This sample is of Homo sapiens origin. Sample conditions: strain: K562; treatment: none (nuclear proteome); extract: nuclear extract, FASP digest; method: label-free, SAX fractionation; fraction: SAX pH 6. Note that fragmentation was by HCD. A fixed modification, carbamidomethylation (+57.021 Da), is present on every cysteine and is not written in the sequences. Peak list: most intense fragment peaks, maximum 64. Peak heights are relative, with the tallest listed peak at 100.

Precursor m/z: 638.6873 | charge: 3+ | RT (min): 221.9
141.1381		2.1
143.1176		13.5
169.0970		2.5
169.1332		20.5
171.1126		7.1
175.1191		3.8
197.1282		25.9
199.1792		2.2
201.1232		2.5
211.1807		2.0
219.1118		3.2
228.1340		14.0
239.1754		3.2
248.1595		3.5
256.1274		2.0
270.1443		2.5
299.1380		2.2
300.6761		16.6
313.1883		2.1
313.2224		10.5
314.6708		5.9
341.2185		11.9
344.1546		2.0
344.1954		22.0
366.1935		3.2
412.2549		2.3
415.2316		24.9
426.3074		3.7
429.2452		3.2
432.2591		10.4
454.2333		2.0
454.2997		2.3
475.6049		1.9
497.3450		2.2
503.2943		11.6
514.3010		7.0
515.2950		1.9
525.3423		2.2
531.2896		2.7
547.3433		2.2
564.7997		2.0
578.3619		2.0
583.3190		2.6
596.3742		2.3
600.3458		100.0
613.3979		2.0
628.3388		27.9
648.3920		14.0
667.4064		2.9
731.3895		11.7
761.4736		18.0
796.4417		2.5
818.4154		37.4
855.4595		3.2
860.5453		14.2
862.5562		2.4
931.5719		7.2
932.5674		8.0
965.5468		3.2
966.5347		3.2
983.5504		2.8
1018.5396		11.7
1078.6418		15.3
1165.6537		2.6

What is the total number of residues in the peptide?
It contains 20 residues.

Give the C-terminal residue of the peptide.
Residue: arginine (R).

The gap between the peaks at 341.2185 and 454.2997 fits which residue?
A difference of 113.0812 is observed; it matches leucine or isoleucine (L/I), residue mass 113.0841.

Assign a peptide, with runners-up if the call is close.
GIGLLAAATQSLSMPASLGR
Reliability: confident
Runners-up: none found

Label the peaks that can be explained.
175.1191	y1 +R
432.2591	y4 +SLG
503.2943	y5 +A
600.3458	y6 +P
300.6761	y6^2+
731.3895	y7 +M
366.1935	y7^2+
818.4154	y8 +S
1018.5396	y10 +SL
171.1126	b2 +GI
228.1340	b3 +G
341.2185	b4 +L
454.2997	b5 +L
525.3423	b6 +A
596.3742	b7 +A
667.4064	b8 +A
983.5504	b11 +TQS
415.2316	y4-17
583.3190	y6-17
564.7997	y11-18^2+
578.3619	b7-18
965.5468	b11-18
966.5347	b11-17
1078.6418	b12-18
1165.6537	b13-18
143.1176	a2
313.2224	a4
426.3074	a5
497.3450	a6
169.0970	internal-PA
201.1232	internal-SL
256.1274	internal-PAS